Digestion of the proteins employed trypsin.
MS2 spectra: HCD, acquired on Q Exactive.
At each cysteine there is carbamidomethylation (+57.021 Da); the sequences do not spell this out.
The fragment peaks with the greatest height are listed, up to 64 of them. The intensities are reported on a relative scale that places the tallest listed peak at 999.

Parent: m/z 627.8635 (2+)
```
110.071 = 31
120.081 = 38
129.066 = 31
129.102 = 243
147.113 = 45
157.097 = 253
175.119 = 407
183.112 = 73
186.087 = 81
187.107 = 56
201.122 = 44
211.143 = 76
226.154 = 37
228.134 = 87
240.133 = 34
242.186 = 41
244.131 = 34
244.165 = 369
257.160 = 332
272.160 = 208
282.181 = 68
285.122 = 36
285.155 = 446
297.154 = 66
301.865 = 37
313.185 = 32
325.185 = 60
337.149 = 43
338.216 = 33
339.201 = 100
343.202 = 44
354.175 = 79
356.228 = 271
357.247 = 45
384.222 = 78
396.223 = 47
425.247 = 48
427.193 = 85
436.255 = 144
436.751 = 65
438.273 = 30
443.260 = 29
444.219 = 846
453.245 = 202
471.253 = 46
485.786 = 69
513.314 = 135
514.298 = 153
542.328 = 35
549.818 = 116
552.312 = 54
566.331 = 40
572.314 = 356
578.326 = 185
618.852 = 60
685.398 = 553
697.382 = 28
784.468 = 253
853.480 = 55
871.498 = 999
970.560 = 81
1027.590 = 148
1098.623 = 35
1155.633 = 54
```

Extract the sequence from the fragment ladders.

The precursor appears at m/z 627.8635 with charge 2+; its neutral mass is 1253.712 Da.

In the y series, reading runs from the C-terminus and begins at water plus a proton (19.018):
y1 175.119: +156.101 = R
y? 444.219: +269.100 = an unresolved gap
y? 572.314: +128.095 = K
y? 685.398: +113.084 = L/I
y? 784.468: +99.070 = V
y? 871.498: +87.030 = S
y? 970.560: +99.062 = V
y? 1027.590: +57.030 = G
y? 1098.623: +71.033 = A
Mass difference, last y ion to MH+: 156.10 = tentatively R, or G + V, order unknown

Start at 1.007 (a proton) and follow the b series from the N-terminus:
b? 157.097: +156.090 = tentatively R, or G + V, order unknown
b? 228.134: +71.037 = A
b? 285.155: +57.021 = G
b? 384.222: +99.067 = V
b? 471.253: +87.031 = S

That gives [gap 156.090]AGVSVLK[gap 269.100]R; these steps do not settle the rest. Each L may be isoleucine.

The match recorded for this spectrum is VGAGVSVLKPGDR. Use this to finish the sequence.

156.090: VG, 156.090 by calculation
269.100: PGD, 269.101 by calculation
The peptide's calculated mass is 1253.709 Da.

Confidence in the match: 99%
Ion assignments: 175.119 [y1]; 444.219 [y4]; 572.314 [y5]; 685.398 [y6]; 343.202 [y6 2+]; 784.468 [y7]; 871.498 [y8]; 436.255 [y8 2+]; 970.560 [y9]; 485.786 [y9 2+]; 1027.590 [y10]; 514.298 [y10 2+]; 1098.623 [y11]; 549.818 [y11 2+]; 578.326 [y12 2+]; 157.097 [b2]; 228.134 [b3]; 285.155 [b4]; 384.222 [b5]; 471.253 [b6]; 427.193 [y4-NH3]; 853.480 [y8-H2O]; 453.245 [b6-H2O]; 552.312 [b7-H2O]; 129.102 [a2]; 257.160 [a4]; 356.228 [a5]; 443.260 [a6]; 618.852 [precursor-H2O 2+]; 129.066 [GA internal]; 186.087 [GAG internal]; 187.107 [VS internal]; 226.154 [KP internal]; 242.186 [LK internal]